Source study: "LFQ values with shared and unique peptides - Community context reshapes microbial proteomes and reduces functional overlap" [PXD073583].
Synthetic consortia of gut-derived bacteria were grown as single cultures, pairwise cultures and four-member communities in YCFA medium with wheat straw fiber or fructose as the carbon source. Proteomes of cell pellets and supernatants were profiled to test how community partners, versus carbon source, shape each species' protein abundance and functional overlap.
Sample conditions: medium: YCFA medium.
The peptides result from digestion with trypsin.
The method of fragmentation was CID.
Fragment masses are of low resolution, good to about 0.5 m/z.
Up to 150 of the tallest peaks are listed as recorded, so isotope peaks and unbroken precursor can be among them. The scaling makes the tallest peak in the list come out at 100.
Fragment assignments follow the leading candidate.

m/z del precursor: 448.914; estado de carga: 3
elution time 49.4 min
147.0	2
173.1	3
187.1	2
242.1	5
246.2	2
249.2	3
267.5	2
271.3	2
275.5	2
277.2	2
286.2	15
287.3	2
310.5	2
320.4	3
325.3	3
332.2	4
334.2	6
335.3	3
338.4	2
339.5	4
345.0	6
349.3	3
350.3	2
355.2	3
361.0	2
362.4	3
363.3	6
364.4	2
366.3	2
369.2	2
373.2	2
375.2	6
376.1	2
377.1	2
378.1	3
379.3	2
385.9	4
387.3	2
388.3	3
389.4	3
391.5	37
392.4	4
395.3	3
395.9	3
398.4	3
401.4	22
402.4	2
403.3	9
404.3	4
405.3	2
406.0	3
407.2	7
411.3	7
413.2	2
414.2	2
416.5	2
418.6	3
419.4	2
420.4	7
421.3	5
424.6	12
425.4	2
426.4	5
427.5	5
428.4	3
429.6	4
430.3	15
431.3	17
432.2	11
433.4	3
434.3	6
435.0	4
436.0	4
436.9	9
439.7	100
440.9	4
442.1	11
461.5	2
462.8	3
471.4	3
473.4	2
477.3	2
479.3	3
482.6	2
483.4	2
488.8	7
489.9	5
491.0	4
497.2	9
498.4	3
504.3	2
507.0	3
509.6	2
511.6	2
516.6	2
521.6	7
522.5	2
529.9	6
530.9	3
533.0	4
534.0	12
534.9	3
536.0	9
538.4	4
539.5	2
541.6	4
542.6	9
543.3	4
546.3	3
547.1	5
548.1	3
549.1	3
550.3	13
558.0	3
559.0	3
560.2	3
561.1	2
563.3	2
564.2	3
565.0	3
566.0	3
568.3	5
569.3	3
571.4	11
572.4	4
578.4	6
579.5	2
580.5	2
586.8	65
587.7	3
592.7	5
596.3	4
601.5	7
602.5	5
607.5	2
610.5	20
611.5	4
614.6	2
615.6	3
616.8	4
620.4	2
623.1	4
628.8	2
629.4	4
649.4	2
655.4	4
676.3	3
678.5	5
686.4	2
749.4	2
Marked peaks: y(4) at 332.2, y(5) +A at 403.3, y(6) +F at 550.3, y(8) +AQ at 749.4, y(9)²⁺ +V at 424.6, y(13)²⁺ at 586.8, b(2) +AT at 173.1, b(4) +PV at 369.2, b(6) +GA at 497.2, b(7) +V at 596.3, b(13)²⁺ at 571.4, b(12)-H2O²⁺ at 534.0, b(6)+i at 498.4
Peptide matches: {"ATPVGAVAQFAAGGK": "high, 99%"}
Calculated monoisotopic mass: 1343.7197 Da
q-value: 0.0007
Order not fixed by the main ion series: A1-T2, P3-V4, G5-A6, A8-Q9, A12-G13, G14-K15